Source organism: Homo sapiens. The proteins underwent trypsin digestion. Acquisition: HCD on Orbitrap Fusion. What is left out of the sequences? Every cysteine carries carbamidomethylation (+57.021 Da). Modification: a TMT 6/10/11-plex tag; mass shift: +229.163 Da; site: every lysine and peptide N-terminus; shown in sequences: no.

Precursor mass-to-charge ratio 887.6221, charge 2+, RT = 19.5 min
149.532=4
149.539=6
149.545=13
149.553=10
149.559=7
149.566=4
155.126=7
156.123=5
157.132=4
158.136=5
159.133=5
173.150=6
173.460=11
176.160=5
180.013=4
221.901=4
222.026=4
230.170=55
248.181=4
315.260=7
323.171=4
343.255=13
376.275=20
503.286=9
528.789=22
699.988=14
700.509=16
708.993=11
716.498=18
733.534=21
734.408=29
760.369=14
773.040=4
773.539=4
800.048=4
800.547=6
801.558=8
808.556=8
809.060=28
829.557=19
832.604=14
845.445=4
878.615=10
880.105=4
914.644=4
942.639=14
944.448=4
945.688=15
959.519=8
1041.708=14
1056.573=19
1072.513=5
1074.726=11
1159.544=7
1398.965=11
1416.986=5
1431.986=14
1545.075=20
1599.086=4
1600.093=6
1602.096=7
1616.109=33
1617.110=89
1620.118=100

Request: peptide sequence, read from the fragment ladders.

The precursor's neutral mass is 1773.230 Da, given m/z 887.6221 and charge 2+.

Start at 19.018 (water plus a proton) and follow the y series from the C-terminus:
y1 376.275: +357.257 = K(+229.16)
y2 733.534: +357.259 = K(+229.16)
y3 832.604: +99.070 = V
y4 945.688: +113.084 = L/I
y5 1074.726: +129.038 = E
y6 1431.986: +357.260 = K(+229.16)
End of the y ladder to MH+: 342.25 = L/I with the terminal +229.16

From a start of one proton (1.007), the b ions read from the N-terminal end:
b1 343.255: +342.248 = L/I with the terminal +229.16
b2 700.509: +357.254 = K(+229.16)
b3 829.557: +129.048 = E
b4 942.639: +113.082 = L/I
b5 1041.708: +99.069 = V
b6 1398.965: +357.257 = K(+229.16)
What is left from the last b ion to MH+ less water: 357.26 = K(+229.16)

The spectrum is assigned to IKEIVKK, calculated mass 1773.226 Da. The masses do not tell L from I, so that choice is not read from the ladders.

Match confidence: confident
Assigned peaks:
230.170 → intact tag
315.260 → a1
343.255 → b1
376.275 → y1
699.988 → b6²⁺
700.509 → b2
716.498 → y6²⁺
733.534 → y2
801.558 → a3
829.557 → b3
832.604 → y3
878.615 → precursor-H2O²⁺
914.644 → a4
942.639 → b4
945.688 → y4
1041.708 → b5
1074.726 → y5
1398.965 → b6
1431.986 → y6